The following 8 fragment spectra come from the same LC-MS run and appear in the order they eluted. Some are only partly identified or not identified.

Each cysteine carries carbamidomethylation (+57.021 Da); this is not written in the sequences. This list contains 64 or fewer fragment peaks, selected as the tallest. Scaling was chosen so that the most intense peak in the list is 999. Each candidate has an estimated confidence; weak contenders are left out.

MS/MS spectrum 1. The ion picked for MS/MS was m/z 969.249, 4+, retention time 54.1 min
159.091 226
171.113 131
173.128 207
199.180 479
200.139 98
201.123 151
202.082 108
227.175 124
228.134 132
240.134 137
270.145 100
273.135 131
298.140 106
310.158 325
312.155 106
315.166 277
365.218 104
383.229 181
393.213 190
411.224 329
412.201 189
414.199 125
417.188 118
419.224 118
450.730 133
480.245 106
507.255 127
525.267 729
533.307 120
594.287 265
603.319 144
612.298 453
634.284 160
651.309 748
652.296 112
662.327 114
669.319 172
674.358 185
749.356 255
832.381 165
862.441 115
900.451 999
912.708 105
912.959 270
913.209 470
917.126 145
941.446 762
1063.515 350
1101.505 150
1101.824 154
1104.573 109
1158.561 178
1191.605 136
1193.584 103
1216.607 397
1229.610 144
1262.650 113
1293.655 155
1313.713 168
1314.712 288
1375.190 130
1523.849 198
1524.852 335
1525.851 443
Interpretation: LIPTITARFSTETKLEEMQQFFAKYPEAGAGTAAR
Confidence: 60%
Marked peaks:
159.091 226 unassigned
171.113 131 unassigned
173.128 207 unassigned
199.180 479 a2
200.139 98 unassigned
201.123 151 unassigned
202.082 108 unassigned
227.175 124 b2
228.134 132 unassigned
240.134 137 unassigned
270.145 100 unassigned
273.135 131 unassigned
298.140 106 int. PEA
310.158 325 unassigned
312.155 106 unassigned
315.166 277 unassigned
365.218 104 unassigned
383.229 181 unassigned
393.213 190 unassigned
411.224 329 unassigned
412.201 189 unassigned
414.199 125 unassigned
417.188 118 unassigned
419.224 118 unassigned
450.730 133 y10^2
480.245 106 unassigned
507.255 127 unassigned
525.267 729 unassigned
533.307 120 unassigned
594.287 265 unassigned
603.319 144 y7
612.298 453 unassigned
634.284 160 unassigned
651.309 748 unassigned
652.296 112 unassigned
662.327 114 unassigned
669.319 172 unassigned
674.358 185 y8
749.356 255 unassigned
832.381 165 unassigned
862.441 115 unassigned
900.451 999 y10
912.708 105 y33^4
912.959 270 y33^4 13C
913.209 470 y33^4 13C2
917.126 145 unassigned
941.446 762 unassigned
1063.515 350 y11
1101.505 150 y20^2
1101.824 154 unassigned
1104.573 109 unassigned
1158.561 178 unassigned
1191.605 136 y12
1193.584 103 unassigned
1216.607 397 y33^3
1229.610 144 unassigned
1262.650 113 y13
1293.655 155 unassigned
1313.713 168 b12-NH3
1314.712 288 unassigned
1375.190 130 unassigned
1523.849 198 unassigned
1524.852 335 unassigned
1525.851 443 unassigned

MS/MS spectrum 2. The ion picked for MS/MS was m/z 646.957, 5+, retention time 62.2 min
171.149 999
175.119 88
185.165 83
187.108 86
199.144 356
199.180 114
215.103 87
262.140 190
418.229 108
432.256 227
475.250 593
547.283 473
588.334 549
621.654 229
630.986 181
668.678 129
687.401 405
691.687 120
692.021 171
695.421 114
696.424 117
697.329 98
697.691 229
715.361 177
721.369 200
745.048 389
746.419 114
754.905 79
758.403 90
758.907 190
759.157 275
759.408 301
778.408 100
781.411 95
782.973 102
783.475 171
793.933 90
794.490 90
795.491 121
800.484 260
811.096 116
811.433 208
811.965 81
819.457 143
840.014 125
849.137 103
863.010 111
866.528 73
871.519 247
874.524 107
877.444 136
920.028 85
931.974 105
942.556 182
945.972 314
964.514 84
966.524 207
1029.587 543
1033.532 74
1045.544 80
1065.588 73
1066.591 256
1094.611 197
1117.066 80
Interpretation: VVAANTMLKQMLFRYQGHISAALVLGGVDK
Confidence: 90%
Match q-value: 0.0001
Organism: Drosophila melanogaster
Stretches of unproven order: A3-I19, G27-V28, D29-K30
Marked peaks:
171.149 999 a2
175.119 88 unassigned
185.165 83 unassigned
187.108 86 unassigned
199.144 356 b2
199.180 114 unassigned
215.103 87 unassigned
262.140 190 y2
418.229 108 y4
432.256 227 unassigned
475.250 593 y5
547.283 473 unassigned
588.334 549 y6
621.654 229 unassigned
630.986 181 unassigned
668.678 129 unassigned
687.401 405 y7
691.687 120 unassigned
692.021 171 unassigned
695.421 114 unassigned
696.424 117 unassigned
697.329 98 unassigned
697.691 229 unassigned
715.361 177 unassigned
721.369 200 unassigned
745.048 389 unassigned
746.419 114 unassigned
754.905 79 unassigned
758.403 90 unassigned
758.907 190 unassigned
759.157 275 unassigned
759.408 301 unassigned
778.408 100 unassigned
781.411 95 unassigned
782.973 102 unassigned
783.475 171 unassigned
793.933 90 b14-NH3^2
794.490 90 unassigned
795.491 121 unassigned
800.484 260 y8
811.096 116 b22^3
811.433 208 b22^3 13C
811.965 81 unassigned
819.457 143 unassigned
840.014 125 unassigned
849.137 103 unassigned
863.010 111 unassigned
866.528 73 unassigned
871.519 247 y9
874.524 107 unassigned
877.444 136 unassigned
920.028 85 unassigned
931.974 105 unassigned
942.556 182 y10
945.972 314 unassigned
964.514 84 unassigned
966.524 207 unassigned
1029.587 543 y11
1033.532 74 unassigned
1045.544 80 unassigned
1065.588 73 unassigned
1066.591 256 unassigned
1094.611 197 unassigned
1117.066 80 unassigned

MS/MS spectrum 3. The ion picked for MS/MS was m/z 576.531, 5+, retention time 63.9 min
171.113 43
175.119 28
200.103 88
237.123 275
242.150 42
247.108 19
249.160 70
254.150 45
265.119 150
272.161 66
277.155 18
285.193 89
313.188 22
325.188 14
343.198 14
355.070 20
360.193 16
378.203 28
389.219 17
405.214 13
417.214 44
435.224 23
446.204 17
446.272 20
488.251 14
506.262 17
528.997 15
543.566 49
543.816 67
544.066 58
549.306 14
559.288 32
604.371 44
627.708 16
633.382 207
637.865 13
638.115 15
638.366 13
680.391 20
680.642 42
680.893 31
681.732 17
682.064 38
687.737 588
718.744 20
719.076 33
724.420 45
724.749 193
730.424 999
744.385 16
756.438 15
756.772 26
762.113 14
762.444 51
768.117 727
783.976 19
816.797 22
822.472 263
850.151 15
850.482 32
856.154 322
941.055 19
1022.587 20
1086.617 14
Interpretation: AAGITYIQYSNIAARILRESLKTGLR
Confidence: 90%
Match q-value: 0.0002
Organism: Drosophila melanogaster
Stretches of unproven order: A1-G3, N11-K22, T23-L25
Marked peaks:
171.113 43 int. GI
175.119 28 y1
200.103 88 b3
237.123 275 int. TY-CO
242.150 42 int. IQ
247.108 19 int. TY-H2O
249.160 70 int. YI-CO
254.150 45 int. GIT-H2O
265.119 150 int. TY
272.161 66 int. GIT
277.155 18 int. YI
285.193 89 a4
313.188 22 b4
325.188 14 unassigned
343.198 14 int. AGIT
355.070 20 unassigned
360.193 16 int. ITY-H2O
378.203 28 int. ITY
389.219 17 unassigned
405.214 13 int. YIQ
417.214 44 unassigned
435.224 23 int. GITY
446.204 17 unassigned
446.272 20 y4
488.251 14 unassigned
506.262 17 int. TYIQ
528.997 15 unassigned
543.566 49 unassigned
543.816 67 unassigned
544.066 58 unassigned
549.306 14 unassigned
559.288 32 b6-H2O
604.371 44 y16^3
627.708 16 unassigned
633.382 207 y17^3
637.865 13 unassigned
638.115 15 unassigned
638.366 13 unassigned
680.391 20 unassigned
680.642 42 unassigned
680.893 31 unassigned
681.732 17 unassigned
682.064 38 unassigned
687.737 588 y18^3
718.744 20 unassigned
719.076 33 unassigned
724.420 45 unassigned
724.749 193 unassigned
730.424 999 y19^3
744.385 16 unassigned
756.438 15 unassigned
756.772 26 unassigned
762.113 14 unassigned
762.444 51 unassigned
768.117 727 y20^3
783.976 19 y14-NH3^2
816.797 22 unassigned
822.472 263 y21^3
850.151 15 unassigned
850.482 32 unassigned
856.154 322 y22^3
941.055 19 y17-NH3^2
1022.587 20 y18-NH3^2
1086.617 14 y19-NH3^2

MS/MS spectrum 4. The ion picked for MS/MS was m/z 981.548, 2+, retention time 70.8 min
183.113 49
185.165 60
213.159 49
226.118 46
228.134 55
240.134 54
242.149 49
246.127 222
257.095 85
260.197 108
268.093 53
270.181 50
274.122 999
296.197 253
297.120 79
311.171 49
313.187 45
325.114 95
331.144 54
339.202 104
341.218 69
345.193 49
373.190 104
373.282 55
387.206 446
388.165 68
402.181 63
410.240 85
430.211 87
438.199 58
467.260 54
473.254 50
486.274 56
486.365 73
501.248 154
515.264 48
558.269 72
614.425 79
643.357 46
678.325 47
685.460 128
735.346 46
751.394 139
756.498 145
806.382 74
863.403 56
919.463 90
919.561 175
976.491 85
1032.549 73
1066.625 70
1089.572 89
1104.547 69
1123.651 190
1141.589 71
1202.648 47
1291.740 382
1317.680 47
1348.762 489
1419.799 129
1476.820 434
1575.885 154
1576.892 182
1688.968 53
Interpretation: ICIVGAGPAGFYAAQLILK
Confidence: 99%
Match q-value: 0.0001
Organism: Drosophila melanogaster
Stretches of unproven order: I1-C2, P8-A9, L18-K19
Marked peaks:
183.113 49 unassigned
185.165 60 int. IV-CO
213.159 49 int. IV
226.118 46 int. AGP
228.134 55 int. VGA
240.134 54 unassigned
242.149 49 int. QL
246.127 222 a2
257.095 85 unassigned
260.197 108 y2
268.093 53 unassigned
270.181 50 int. IVG
274.122 999 b2
296.197 253 unassigned
297.120 79 unassigned
311.171 49 unassigned
313.187 45 int. AQL
325.114 95 unassigned
331.144 54 unassigned
339.202 104 unassigned
341.218 69 int. IVGA
345.193 49 unassigned
373.190 104 int. CIV
373.282 55 y3
387.206 446 b3
388.165 68 unassigned
402.181 63 unassigned
410.240 85 unassigned
430.211 87 int. CIVG
438.199 58 unassigned
467.260 54 unassigned
473.254 50 unassigned
486.274 56 b4
486.365 73 y4
501.248 154 unassigned
515.264 48 unassigned
558.269 72 unassigned
614.425 79 y5
643.357 46 unassigned
678.325 47 unassigned
685.460 128 y6
735.346 46 unassigned
751.394 139 unassigned
756.498 145 y7
806.382 74 unassigned
863.403 56 unassigned
919.463 90 unassigned
919.561 175 y8
976.491 85 unassigned
1032.549 73 unassigned
1066.625 70 y9
1089.572 89 unassigned
1104.547 69 unassigned
1123.651 190 y10
1141.589 71 unassigned
1202.648 47 unassigned
1291.740 382 y12
1317.680 47 unassigned
1348.762 489 y13
1419.799 129 y14
1476.820 434 y15
1575.885 154 y16
1576.892 182 y16 13C
1688.968 53 y17

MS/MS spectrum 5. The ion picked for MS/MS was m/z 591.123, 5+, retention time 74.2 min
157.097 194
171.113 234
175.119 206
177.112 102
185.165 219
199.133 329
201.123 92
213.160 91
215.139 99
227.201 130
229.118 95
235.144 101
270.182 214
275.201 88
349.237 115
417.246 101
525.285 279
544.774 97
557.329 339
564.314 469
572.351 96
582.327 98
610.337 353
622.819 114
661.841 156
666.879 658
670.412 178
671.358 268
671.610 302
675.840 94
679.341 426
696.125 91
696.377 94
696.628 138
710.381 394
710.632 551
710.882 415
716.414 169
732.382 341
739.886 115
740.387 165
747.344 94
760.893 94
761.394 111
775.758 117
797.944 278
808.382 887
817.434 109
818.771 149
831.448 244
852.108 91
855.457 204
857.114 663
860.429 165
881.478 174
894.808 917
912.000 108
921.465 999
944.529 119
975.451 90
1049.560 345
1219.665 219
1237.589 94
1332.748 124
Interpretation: IGVLDESRMKLDYVLGLKIEDFLER
Confidence: 99%
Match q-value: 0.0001
Organism: Drosophila melanogaster
Stretches of unproven order: I1-G2, S7-K10, G16-L17, L23-E24
Marked peaks:
157.097 194 int. GV
171.113 234 b2
175.119 206 y1
177.112 102 unassigned
185.165 219 int. VL-CO
199.133 329 unassigned
201.123 92 int. LD-CO
213.160 91 int. VL
215.139 99 unassigned
227.201 130 unassigned
229.118 95 int. LD
235.144 101 unassigned
270.182 214 b3
275.201 88 unassigned
349.237 115 unassigned
417.246 101 y3
525.285 279 y8^2
544.774 97 unassigned
557.329 339 unassigned
564.314 469 y4
572.351 96 unassigned
582.327 98 unassigned
610.337 353 y10^2
622.819 114 unassigned
661.841 156 unassigned
666.879 658 y11^2
670.412 178 unassigned
671.358 268 unassigned
671.610 302 unassigned
675.840 94 unassigned
679.341 426 y5
696.125 91 unassigned
696.377 94 unassigned
696.628 138 unassigned
710.381 394 unassigned
710.632 551 unassigned
710.882 415 unassigned
716.414 169 y12^2
732.382 341 unassigned
739.886 115 unassigned
740.387 165 unassigned
747.344 94 unassigned
760.893 94 b13^2
761.394 111 b13^2 13C
775.758 117 y19^3
797.944 278 y13^2
808.382 887 y6
817.434 109 unassigned
818.771 149 y20^3
831.448 244 unassigned
852.108 91 unassigned
855.457 204 y14^2
857.114 663 y21^3
860.429 165 unassigned
881.478 174 unassigned
894.808 917 y22^3
912.000 108 y15^2
921.465 999 y7
944.529 119 unassigned
975.451 90 unassigned
1049.560 345 y8
1219.665 219 y10
1237.589 94 unassigned
1332.748 124 y11

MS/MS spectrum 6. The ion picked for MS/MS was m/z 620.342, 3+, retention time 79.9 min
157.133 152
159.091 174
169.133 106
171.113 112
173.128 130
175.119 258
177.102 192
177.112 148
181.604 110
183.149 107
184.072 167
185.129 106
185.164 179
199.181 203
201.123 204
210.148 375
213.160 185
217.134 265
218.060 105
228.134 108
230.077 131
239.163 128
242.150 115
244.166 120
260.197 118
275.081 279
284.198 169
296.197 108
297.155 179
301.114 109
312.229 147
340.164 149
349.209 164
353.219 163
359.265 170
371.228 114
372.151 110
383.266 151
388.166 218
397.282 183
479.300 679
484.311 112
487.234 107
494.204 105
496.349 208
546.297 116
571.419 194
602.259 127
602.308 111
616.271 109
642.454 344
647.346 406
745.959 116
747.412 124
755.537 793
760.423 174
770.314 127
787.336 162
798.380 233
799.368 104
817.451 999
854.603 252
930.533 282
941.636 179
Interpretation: NDAAMLLSIIGITNTVGR
Confidence: 99%
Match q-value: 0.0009
Organism: Drosophila melanogaster
Stretches of unproven order: N1-D2, M5-L6, L7-I9, N14-G17
Marked peaks:
157.133 152 unassigned
159.091 174 unassigned
169.133 106 unassigned
171.113 112 unassigned
173.128 130 unassigned
175.119 258 y1
177.102 192 unassigned
177.112 148 unassigned
181.604 110 unassigned
183.149 107 unassigned
184.072 167 unassigned
185.129 106 unassigned
185.164 179 unassigned
199.181 203 unassigned
201.123 204 unassigned
210.148 375 unassigned
213.160 185 unassigned
217.134 265 unassigned
218.060 105 unassigned
228.134 108 unassigned
230.077 131 b2
239.163 128 unassigned
242.150 115 unassigned
244.166 120 unassigned
260.197 118 unassigned
275.081 279 unassigned
284.198 169 int. IIG
296.197 108 unassigned
297.155 179 unassigned
301.114 109 b3
312.229 147 unassigned
340.164 149 unassigned
349.209 164 unassigned
353.219 163 unassigned
359.265 170 unassigned
371.228 114 int. SIIG
372.151 110 b4
383.266 151 unassigned
388.166 218 unassigned
397.282 183 int. IIGI
479.300 679 unassigned
484.311 112 unassigned
487.234 107 unassigned
494.204 105 unassigned
496.349 208 unassigned
546.297 116 y5
571.419 194 unassigned
602.259 127 unassigned
602.308 111 unassigned
616.271 109 b6
642.454 344 unassigned
647.346 406 y6
745.959 116 unassigned
747.412 124 unassigned
755.537 793 unassigned
760.423 174 y7
770.314 127 unassigned
787.336 162 unassigned
798.380 233 b8-H2O
799.368 104 b8-NH3
817.451 999 y8
854.603 252 unassigned
930.533 282 y9
941.636 179 unassigned

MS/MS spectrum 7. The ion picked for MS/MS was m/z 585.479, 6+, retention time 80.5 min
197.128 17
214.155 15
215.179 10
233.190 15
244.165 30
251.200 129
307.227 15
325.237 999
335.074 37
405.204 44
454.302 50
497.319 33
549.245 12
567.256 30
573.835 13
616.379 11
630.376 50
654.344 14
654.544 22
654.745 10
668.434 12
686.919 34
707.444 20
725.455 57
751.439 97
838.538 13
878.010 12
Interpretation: QIPYTMMKFACFERTVELLYKYVVPKPR
Confidence: 60%
Marked peaks:
197.128 17 unassigned
214.155 15 a2
215.179 10 unassigned
233.190 15 unassigned
244.165 30 unassigned
251.200 129 unassigned
307.227 15 unassigned
325.237 999 unassigned
335.074 37 unassigned
405.204 44 unassigned
454.302 50 unassigned
497.319 33 y4
549.245 12 unassigned
567.256 30 unassigned
573.835 13 unassigned
616.379 11 unassigned
630.376 50 unassigned
654.344 14 unassigned
654.544 22 unassigned
654.745 10 unassigned
668.434 12 unassigned
686.919 34 unassigned
707.444 20 unassigned
725.455 57 unassigned
751.439 97 unassigned
838.538 13 unassigned
878.010 12 unassigned
Further peaks fit a co-eluting peptide: KSTAQVVLRYLIEIGTIPLPK, 4+, precursor 585.61. Ions: 244.165 is y2, 454.302 is y4, 668.434 is y6, 725.455 is y7, 838.538 is y8

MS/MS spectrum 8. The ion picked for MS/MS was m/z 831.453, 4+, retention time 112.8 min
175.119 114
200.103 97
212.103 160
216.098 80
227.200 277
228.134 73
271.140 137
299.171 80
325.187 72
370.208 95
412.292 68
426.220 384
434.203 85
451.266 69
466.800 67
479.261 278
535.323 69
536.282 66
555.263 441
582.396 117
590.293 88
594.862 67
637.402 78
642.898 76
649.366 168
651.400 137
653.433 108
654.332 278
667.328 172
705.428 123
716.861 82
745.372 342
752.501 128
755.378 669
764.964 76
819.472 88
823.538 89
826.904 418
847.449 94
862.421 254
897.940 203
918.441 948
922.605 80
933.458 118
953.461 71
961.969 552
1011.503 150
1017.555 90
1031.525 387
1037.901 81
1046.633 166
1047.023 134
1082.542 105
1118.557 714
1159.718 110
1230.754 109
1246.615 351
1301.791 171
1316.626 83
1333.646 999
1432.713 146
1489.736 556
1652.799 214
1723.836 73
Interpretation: GGPPGLGIGLKVLAAVGAAAYGVSQSLYTVEGGHR
Confidence: 99%
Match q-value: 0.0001
Organism: Drosophila melanogaster
Stretches of unproven order: G1-P3, P4-L6, G9-L10, K11-V12, G32-H34
Marked peaks:
175.119 114 y1
200.103 97 int. GAA
212.103 160 b3
216.098 80 int. SQ
227.200 277 unassigned
228.134 73 int. GLG
271.140 137 int. GAAA
299.171 80 int. AAVG
325.187 72 int. PGLG
370.208 95 unassigned
412.292 68 int. IGLK
426.220 384 y4
434.203 85 unassigned
451.266 69 a6
466.800 67 unassigned
479.261 278 b6
535.323 69 int. PPGLGI
536.282 66 b7
555.263 441 y5
582.396 117 unassigned
590.293 88 unassigned
594.862 67 unassigned
637.402 78 unassigned
642.898 76 unassigned
649.366 168 b8
651.400 137 b15^2
653.433 108 unassigned
654.332 278 y6
667.328 172 y12^2
705.428 123 unassigned
716.861 82 y13^2
745.372 342 y14^2
752.501 128 unassigned
755.378 669 y7
764.964 76 b18^2
819.472 88 b10
823.538 89 unassigned
826.904 418 y15^2
847.449 94 unassigned
862.421 254 y16^2
897.940 203 y17^2
918.441 948 y8
922.605 80 unassigned
933.458 118 y18^2
953.461 71 y19-NH3^2
961.969 552 y19^2
1011.503 150 y20^2
1017.555 90 unassigned
1031.525 387 y9
1037.901 81 y32^3
1046.633 166 b12
1047.023 134 y21^2
1082.542 105 y22^2
1118.557 714 y10
1159.718 110 b13
1230.754 109 b14
1246.615 351 y11
1301.791 171 b15
1316.626 83 y12-NH3
1333.646 999 y12
1432.713 146 y13
1489.736 556 y14
1652.799 214 y15
1723.836 73 y16

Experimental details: The specimen is from Drosophila melanogaster. TurboID proximity labeling in Drosophila ovaries was used to map the proximal proteome of the piRNA biogenesis endoribonuclease Zucchini (Zuc). Biotinylated peptides from ovaries expressing Zuc-TurboID were compared with a control TurboID construct, here a nuclear export signal (NES) TurboID. Peptides were generated by digestion with trypsin. Mass spectrometer Orbitrap Eclipse, fragmentation HCD.